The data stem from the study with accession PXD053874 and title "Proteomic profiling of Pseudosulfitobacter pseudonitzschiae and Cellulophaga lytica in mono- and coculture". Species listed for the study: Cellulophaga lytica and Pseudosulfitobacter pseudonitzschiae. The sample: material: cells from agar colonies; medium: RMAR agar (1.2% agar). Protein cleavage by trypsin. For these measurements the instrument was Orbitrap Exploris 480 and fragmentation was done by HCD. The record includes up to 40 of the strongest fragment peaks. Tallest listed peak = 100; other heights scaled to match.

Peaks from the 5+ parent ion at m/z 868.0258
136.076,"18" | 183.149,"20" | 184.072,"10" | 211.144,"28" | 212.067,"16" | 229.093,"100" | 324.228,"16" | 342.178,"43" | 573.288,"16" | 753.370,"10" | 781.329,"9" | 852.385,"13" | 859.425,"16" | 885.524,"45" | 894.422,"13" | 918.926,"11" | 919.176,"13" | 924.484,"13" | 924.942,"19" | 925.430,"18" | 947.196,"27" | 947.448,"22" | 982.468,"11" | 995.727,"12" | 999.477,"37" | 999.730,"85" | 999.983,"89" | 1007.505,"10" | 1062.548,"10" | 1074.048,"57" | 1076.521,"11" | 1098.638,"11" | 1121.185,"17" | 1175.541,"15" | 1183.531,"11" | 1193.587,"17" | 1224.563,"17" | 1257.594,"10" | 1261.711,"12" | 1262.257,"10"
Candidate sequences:
- NNIPIIFYFNGTHDDYHQPSDTPDKINYDLLENRTR | 0.90
Mods: none
Formula: C193H283N53O62
Mass error: +7.0 ppm
Intensity explained: 34%
Bond coverage: 8 of 35
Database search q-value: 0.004
Protein match: Peptidase M28 (Celly_3141, F0RE03)
Position in protein: 462-497
Observed mass: 4335.093 Da
Peak identities: imm. Y (136.076); b2-17 (212.067); b2 (229.093); int(IPI) (324.228); b3 (342.178); y15(2+) (924.484); y18(2+) (1074.048); y28(3+) (1121.185); y29(3+) (1175.541); y30(3+) (1224.563); y31(3+) (1262.257)